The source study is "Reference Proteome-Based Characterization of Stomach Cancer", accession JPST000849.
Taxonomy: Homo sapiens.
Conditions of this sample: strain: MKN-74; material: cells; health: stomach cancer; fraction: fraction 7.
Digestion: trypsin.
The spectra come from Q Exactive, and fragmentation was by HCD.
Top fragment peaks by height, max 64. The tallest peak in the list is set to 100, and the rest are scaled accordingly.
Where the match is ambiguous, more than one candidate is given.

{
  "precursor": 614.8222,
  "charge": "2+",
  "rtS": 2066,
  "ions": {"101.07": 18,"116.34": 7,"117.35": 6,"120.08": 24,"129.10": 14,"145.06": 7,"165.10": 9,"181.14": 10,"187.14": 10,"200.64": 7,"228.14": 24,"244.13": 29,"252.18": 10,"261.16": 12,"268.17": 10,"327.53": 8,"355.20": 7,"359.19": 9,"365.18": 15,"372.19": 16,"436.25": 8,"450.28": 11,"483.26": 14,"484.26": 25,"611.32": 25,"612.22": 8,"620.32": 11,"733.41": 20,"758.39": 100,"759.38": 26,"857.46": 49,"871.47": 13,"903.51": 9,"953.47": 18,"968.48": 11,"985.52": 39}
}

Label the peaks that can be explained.
y1 +R[+6.0201] at 181.14, y2 +S at 268.17, y3 +S at 355.20, y4 +Q at 483.26, y5 +Q at 611.32, y6 +F at 758.39, y7 +V at 857.46, y8 +Q at 985.52, b2 +SG at 145.06, b3 +V at 244.13, b4 +Q at 372.19, y8-NH3 at 968.48, y8-H2O²⁺ at 484.26, int VQ at 228.14, Q immonium at 101.07, F immonium at 120.08

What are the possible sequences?
SGVQVFQQSSR[+6.0201] (confident, 99%)